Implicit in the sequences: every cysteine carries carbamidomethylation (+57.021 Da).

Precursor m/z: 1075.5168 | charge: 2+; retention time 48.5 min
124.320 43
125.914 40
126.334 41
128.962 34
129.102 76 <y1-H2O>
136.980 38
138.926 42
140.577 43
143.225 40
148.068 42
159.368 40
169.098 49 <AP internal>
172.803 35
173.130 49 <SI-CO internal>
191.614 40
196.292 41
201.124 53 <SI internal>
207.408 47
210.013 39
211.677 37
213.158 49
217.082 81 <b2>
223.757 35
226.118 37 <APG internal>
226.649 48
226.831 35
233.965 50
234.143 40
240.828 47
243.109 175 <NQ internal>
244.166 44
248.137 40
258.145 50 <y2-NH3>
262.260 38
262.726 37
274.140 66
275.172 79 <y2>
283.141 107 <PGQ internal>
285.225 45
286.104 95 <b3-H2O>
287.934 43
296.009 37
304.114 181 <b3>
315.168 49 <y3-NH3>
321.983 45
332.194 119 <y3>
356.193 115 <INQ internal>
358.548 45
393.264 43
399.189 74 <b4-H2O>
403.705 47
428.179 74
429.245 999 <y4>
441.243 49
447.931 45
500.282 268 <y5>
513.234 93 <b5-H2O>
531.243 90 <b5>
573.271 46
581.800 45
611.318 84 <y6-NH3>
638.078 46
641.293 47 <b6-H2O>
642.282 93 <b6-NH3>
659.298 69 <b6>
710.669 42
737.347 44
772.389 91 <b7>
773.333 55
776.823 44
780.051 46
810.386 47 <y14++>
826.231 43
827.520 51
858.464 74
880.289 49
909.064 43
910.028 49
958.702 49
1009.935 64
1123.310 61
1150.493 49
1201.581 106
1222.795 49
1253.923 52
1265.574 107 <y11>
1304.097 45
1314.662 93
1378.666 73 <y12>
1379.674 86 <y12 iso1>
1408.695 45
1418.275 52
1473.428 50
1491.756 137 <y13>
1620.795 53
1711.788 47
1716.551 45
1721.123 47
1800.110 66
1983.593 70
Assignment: TDSINQLITM[Oxidation]CTQQAPGQK
Probability correct: 99%
PTMs: oxidation on M10 | Monoisotopic mass: 2149.0144 Da | Share of listed intensity explained: 52% | Bond coverage: 10 of 18 | Source protein: Talin-1 (TLN1, Q9Y490) | Residues: 1343-1361 | Organism: Homo sapiens | Order not shown by the fragments: T1-D2, I4-N5, T9-Q14, Q18-K19

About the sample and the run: The biological source of the sample is Homo sapiens. Conditions of this sample: clinical group: histologically normal; time: adult; material: monocytes; extract: basic reversed-phase peptide fractionation; method: basic reversed-phase fractionation, LTQ Orbitrap Elite; fraction: 23. The fragmentation method was HCD.